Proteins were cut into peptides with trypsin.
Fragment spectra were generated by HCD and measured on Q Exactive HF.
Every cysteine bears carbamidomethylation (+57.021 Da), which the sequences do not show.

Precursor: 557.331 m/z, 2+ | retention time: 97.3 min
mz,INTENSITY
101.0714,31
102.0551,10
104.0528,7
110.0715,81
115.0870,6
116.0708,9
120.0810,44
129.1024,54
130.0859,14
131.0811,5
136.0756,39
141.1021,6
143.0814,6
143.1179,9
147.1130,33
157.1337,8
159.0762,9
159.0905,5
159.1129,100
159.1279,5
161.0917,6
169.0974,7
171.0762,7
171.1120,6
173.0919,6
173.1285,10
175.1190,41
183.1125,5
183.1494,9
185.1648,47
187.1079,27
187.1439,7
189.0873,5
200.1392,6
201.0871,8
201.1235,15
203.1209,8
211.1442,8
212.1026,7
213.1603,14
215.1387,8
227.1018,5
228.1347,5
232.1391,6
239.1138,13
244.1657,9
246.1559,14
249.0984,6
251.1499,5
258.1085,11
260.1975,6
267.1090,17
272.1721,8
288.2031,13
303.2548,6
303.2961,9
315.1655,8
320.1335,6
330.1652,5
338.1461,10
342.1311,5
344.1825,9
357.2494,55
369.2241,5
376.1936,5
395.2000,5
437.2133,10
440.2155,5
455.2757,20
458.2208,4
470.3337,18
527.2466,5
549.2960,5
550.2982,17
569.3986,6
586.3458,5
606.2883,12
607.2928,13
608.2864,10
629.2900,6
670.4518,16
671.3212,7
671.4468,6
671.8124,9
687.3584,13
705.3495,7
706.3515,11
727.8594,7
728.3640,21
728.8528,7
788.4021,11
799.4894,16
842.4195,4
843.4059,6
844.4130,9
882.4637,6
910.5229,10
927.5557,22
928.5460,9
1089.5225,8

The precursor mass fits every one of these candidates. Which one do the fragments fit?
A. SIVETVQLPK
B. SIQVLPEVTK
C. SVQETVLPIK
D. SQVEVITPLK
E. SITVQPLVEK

It is C, SVQETVLPIK. For the b and y ions, the match counts are 4 for A, 2 for B, 10 for C, 6 for D and 2 for E.

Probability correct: 0.99
Identified fragments: Q immonium (101.0714), E immonium (102.0551), y1-H2O (129.1024), y1-NH3 (130.0859), y1 (147.1130), a2 (159.1129), b2-H2O (169.0974), b2 (187.1079), y2 (260.1975), b3 (315.1655), internal-ETV (330.1652), y3 (357.2494), y8-H2O 2+ (455.2757), y4 (470.3337), b5-H2O (527.2466), y5 (569.3986), y6 (670.4518), y7 (799.4894), y8-NH3 (910.5229), y8 (927.5557)
Likely co-fragmented peptide: HEAIKDSVTHLFDR [z=3] - y1 (175.1190), b2 (267.1090), b3 (338.1461), y3 (437.2133), y4 (550.2982), y5 (687.3584), y6 (788.4021)